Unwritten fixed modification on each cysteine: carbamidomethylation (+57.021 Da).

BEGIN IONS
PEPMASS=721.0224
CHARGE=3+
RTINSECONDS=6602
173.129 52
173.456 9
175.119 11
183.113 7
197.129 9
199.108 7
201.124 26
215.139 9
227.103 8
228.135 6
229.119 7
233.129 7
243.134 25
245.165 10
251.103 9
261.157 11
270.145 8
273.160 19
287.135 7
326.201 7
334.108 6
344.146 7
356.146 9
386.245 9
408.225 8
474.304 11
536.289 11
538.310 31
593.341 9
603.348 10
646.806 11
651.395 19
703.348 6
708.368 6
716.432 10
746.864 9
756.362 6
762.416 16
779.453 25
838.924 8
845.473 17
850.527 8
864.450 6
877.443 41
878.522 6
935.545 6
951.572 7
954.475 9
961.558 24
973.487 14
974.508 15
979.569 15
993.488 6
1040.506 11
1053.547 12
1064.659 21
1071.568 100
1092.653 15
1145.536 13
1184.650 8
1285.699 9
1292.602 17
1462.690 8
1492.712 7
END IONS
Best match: DYRLTLDYQEDLDLFNK
Confidence in the match: strong, 90%
PTMs: none | Calculated mass: 2160.0375 Da | Precursor error: +3.6 ppm | Explained intensity: 12% | Cleavages seen: 7 of 16 | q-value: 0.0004 | Protein match: Cytidylyltransferase (spsF, D5RFG0) | Neutral mass: 2160.045 Da | Stretches of unproven order: D1-L6, D11-L14, N16-K17
Peak labels: 251.103 is a2, 261.157 is y2, 408.225 is y3, 762.416 is b6, 864.450 is y7, 877.443 is b7, 993.488 is y8, 1040.506 is b8
Apparently also in the isolation window: RGPLNIQVTLPEEIEISVR (3+), giving 175.119 is y1, 474.304 is y4, 538.310 is b5, 603.348 is y5, 651.395 is b6, 716.432 is y6, 779.453 is b7, 845.473 is y7, 878.522 is b8, 979.569 is b9, 1071.568 is y9, 1092.653 is b10, 1184.650 is y10, 1285.699 is y11

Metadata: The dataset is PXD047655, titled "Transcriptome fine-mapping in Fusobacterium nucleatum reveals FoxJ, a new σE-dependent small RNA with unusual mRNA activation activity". Biological source: Fusobacterium nucleatum subsp. nucleatum ATCC 23726. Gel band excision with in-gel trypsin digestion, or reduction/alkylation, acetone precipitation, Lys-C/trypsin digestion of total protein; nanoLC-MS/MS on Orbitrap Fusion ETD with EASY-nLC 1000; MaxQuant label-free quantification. Protein digestion was performed with trypsin. Run on Orbitrap Fusion, fragmented with HCD.